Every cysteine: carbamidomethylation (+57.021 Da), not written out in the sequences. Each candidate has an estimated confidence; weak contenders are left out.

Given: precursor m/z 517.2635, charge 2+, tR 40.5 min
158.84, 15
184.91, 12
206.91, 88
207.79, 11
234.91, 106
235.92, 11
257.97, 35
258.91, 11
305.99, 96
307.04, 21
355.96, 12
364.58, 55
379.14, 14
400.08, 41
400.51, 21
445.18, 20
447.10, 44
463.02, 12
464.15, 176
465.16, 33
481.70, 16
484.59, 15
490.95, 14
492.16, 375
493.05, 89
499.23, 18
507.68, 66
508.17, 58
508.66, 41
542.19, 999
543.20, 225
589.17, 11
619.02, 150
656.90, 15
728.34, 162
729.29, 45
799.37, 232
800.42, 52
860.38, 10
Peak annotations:
445.18	y4
542.19	y5 +P
728.34	y6 +W
364.58	y6(2+)
799.37	y7 +A
400.08	y7(2+)
234.91	b2 +AY
305.99	b3 +A
492.16	b4 +W
589.17	b5 +P
206.91	a2
464.15	a4
508.17	p-18(2+)
493.05	b4 iso1
543.20	y5 iso1
729.29	y6 iso1
800.42	y7 iso1
Suggested sequence: AYAWPGNVR
Confidence: confident
Chemical formula: C48H68N14O12
Theoretical neutral mass: 1032.5141 Da
Precursor mass error: -1.6 ppm
Neutral mass: 1032.512 Da
Order taken from the database: A1-Y2, G6-R9

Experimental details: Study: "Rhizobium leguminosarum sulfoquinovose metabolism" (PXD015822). Source species: Rhizobium cf. leguminosarum. The study examines how Rhizobium leguminosarum metabolises sulfoquinovose by comparing whole-cell proteomes of cultures grown with and without sulfoquinovose. Five biological replicates per growth condition were analysed by label-free quantification. Protease used: trypsin. Acquisition: CID on LTQ Orbitrap Elite. Expect fragment mass errors of up to 0.5 m/z.